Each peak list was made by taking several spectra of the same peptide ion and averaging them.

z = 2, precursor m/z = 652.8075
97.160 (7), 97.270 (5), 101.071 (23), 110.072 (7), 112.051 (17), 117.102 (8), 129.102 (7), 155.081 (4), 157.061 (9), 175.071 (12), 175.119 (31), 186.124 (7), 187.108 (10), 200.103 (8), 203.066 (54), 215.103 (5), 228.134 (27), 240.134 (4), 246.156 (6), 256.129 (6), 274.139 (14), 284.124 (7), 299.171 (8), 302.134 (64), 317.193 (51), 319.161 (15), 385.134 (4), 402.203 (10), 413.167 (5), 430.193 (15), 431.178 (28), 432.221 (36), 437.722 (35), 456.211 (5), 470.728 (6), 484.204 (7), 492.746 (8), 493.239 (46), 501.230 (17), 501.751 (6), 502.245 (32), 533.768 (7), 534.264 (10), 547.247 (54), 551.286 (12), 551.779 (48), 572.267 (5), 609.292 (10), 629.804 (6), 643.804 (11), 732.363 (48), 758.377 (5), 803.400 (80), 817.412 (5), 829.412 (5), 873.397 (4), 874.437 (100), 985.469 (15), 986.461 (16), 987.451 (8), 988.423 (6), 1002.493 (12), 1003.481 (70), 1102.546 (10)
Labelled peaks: 175.119 [y1], 246.156 [y2], 317.193 [y3], 432.221 [y4], 547.247 [y5], 1003.481 [y9], 502.245 [y9²⁺], 1102.546 [y10], 551.779 [y10²⁺], 609.292 [y11²⁺], 203.066 [b2], 302.134 [b3], 430.193 [b4], 501.230 [b5], 572.267 [b6], 873.397 [b8], 988.423 [b9], 985.469 [y9-H2O], 986.461 [y9-NH3], 493.239 [y9-H2O²⁺], 284.124 [b3-H2O], 413.167 [b4-NH3], 484.204 [b5-NH3], 175.071 [a2], 274.139 [a3], 402.203 [a4], 643.804 [precursor-H2O²⁺], 187.108 [internal-DV-CO], 200.103 [internal-QA], 215.103 [internal-DV], 228.134 [internal-VQ], 299.171 [internal-VQA], 101.071 [Q immonium], 987.451 [y9-NH3+i]
Rank 1: SDVQAAK[+58.0055]DDAAR [0.99]
Mods: carboxymethylation on K7; Molecular formula: C51H85N17O23; Calculated monoisotopic mass: 1303.6004 Da; Bonds covered: 11 of 11; Taxon: Escherichia coli; Residues the ladder does not order: none

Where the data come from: Organism: Escherichia coli. Dissociation method: HCD.